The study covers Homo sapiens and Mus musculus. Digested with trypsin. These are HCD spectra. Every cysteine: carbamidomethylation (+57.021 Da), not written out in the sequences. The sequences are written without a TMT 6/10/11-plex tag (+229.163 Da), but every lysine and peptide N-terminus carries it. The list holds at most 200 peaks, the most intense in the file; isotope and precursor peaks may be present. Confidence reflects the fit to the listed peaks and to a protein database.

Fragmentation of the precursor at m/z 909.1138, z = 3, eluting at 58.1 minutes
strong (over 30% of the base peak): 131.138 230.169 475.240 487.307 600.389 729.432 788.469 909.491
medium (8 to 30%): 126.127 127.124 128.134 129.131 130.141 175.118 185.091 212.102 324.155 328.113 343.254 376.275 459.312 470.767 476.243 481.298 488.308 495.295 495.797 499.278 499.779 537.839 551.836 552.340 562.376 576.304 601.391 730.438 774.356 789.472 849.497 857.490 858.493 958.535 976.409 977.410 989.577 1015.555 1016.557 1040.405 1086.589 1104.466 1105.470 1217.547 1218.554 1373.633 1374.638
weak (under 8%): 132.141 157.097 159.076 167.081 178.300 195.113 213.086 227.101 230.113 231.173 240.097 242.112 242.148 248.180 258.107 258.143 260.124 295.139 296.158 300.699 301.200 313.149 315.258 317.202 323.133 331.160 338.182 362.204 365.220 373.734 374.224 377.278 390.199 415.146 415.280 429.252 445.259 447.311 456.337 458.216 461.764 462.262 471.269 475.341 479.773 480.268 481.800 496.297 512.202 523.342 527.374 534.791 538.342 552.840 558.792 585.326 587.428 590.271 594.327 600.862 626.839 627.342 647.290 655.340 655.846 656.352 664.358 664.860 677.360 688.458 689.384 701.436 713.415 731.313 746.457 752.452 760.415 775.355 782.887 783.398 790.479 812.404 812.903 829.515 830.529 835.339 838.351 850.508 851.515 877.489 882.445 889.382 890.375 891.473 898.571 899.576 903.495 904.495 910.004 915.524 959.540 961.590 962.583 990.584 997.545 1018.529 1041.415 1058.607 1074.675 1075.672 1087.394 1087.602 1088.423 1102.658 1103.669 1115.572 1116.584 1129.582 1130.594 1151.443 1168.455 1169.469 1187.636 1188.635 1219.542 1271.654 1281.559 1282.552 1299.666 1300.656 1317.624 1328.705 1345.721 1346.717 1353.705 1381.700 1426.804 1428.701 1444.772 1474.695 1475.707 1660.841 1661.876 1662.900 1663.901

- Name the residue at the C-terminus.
  Arginine [R].

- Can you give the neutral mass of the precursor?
  The m/z less the proton mass (1.00728), all multiplied by 3, is 2724.320 Da.

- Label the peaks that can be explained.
    175.118 y1 +R
  338.182 y2 +Y
  475.240 y3 +H
  590.271 y4 +D
  838.351 y6 +TM[Oxidation]
  1040.405 y8 +SD
  1168.455 y9 +Q
  1281.559 y10 +L
  317.202 b1 +S
  374.224 b2 +G
  487.307 b3 +I
  600.389 b4 +L
  729.432 b5 +E
  857.490 b6 +Q
  958.535 b7 +T
  1015.555 b8 +G
  1086.589 b9 +A
  1187.636 b10 +T
  1345.721 b12 +TG
  1444.772 b13 +V
  458.216 y3-NH3
  774.356 y6-CH4SO
  889.382 y7-CH4SO
  976.409 y8-CH4SO
  512.202 y8-NH3(2+)
  1104.466 y9-CH4SO
  1151.443 y9-NH3
  1217.547 y10-CH4SO
  1373.633 y12-CH4SO
  1474.695 y13-CH4SO
  997.545 b8-H2O
  1271.654 b11-NH3
  1328.705 b12-NH3
  459.312 a3
  701.436 a5
  1058.607 a9
  212.102 int TGA-H2O
  230.113 int TGA
  242.112 int TTG-H2O
  258.143 int TGV
  260.124 int TTG
  331.160 int TGAT
  230.169 intact tag
  126.127 reporter
  127.124 reporter
  128.134 reporter
  129.131 reporter
  130.141 reporter
  131.138 reporter
  132.141 reporter+i
  231.173 intact tag+i
  476.243 y3+i
  488.308 b3+i
  601.391 b4+i
  730.438 b5+i
  775.355 y6-CH4SO+i
  858.493 b6+i
  959.540 b7+i
  977.410 y8-CH4SO+i
  1016.557 b8+i
  1041.415 y8+i
  1087.602 b9+i
  1105.470 y9-CH4SO+i
  1188.635 b10+i
  1218.554 y10-CH4SO+i
  1282.552 y10+i
  1346.717 b12+i
  1374.638 y12-CH4SO+i

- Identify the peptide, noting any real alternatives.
  #1 SGILEQTGATTGVLQSDTM[Oxidation]DHYR (prob. 0.99)
Probably mixed in: KLECLPPEPSPDDPESVK [z=3] - y1 376.275, y2 475.341, y3 562.376, y5 788.469, y6 903.495, b4 989.577, y7 1018.529, y8 1115.572, y10 1299.666, y11 1428.701